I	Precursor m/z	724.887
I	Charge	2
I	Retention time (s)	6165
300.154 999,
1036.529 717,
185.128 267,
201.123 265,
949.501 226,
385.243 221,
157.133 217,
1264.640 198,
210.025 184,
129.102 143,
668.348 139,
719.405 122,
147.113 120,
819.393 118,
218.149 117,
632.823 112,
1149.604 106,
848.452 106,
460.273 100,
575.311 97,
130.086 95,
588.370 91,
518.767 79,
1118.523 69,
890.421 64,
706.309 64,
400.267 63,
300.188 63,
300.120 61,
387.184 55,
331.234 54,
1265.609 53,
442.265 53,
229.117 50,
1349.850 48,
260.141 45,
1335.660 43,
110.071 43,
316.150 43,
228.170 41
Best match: LADISTEMKELAK [near certain, 99%]
Modified residues: none
Intensity explained: 82%
Precursor neutral mass: 1447.759 Da
Peptide ends: one end was not made by the enzyme
Interpreted peaks:
129.102: y1-H2O
130.086: y1-NH3
147.113: y1
157.133: a2
185.128: b2
201.123: y2-NH3
218.149: y2
229.117: int. DI
260.141: int. MK
300.154: b3
316.150: int. DIS
331.234: y3
387.184: int. ADIS
442.265: y4-H2O
460.273: y4
518.767: y9^2
575.311: y10^2
588.370: y5
632.823: y11^2
668.348: y12^2
719.405: y6
848.452: y7
949.501: y8
1036.529: y9
1118.523: b10
1149.604: y10
1264.640: y11
1335.660: y12

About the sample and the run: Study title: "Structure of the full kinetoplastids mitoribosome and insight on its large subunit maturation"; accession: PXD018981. The study's record names Leishmania tarentolae and Trypanosoma cruzi cruzi. The digest was prepared with trypsin. Instrument of acquisition: Q Exactive.